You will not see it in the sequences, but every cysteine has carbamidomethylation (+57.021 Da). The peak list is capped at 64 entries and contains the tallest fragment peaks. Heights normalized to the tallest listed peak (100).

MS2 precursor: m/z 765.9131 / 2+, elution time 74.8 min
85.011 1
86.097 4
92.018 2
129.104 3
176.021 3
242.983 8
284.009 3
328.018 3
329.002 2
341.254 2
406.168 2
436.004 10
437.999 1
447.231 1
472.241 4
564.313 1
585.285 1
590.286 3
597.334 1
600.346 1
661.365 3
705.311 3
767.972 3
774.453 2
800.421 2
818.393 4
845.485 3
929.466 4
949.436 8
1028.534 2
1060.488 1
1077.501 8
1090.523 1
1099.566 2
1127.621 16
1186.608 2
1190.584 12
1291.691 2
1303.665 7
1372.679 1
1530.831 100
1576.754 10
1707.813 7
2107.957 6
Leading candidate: VKILQMLDSAEQR (fairly confident, 90%)
Formula: C65H115N19O21S
Theoretical neutral mass: 1529.8236 Da
Cleavages seen: 7 of 12
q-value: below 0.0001
Measured neutral mass: 1529.812 Da
Residues whose order the peaks leave open: V1-K2, S9-R13
Ions assigned: 1530.831 [prec], 1190.584 [y10], 1077.501 [y9], 949.436 [y8], 1303.665 [y11], 818.393 [y7], 86.097 [imm(L/I)], 705.311 [y6], 590.286 [y5], 341.254 [b3]
Probably mixed in: IADGDLMGFDASAVEAEKPEAR, charge 3, m/z 764.70; its peaks: 585.285 [b6], 600.346 [y5], 800.421 [y7], 929.466 [y8], 1028.534 [y9], 1099.566 [y10], 1186.608 [y11], 1576.754 [y15], 2107.957 [y20]

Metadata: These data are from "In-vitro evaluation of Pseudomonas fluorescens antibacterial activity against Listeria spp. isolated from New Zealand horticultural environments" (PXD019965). Sample source (organism): Pseudomonas fluorescens. Recorded for this sample: material: cells; medium: BHI broth; time: 24 h growth; extract: whole-cell lysate, tryptic digest. Cleavage enzyme: trypsin. Mass spectrometer used: TripleTOF 6600.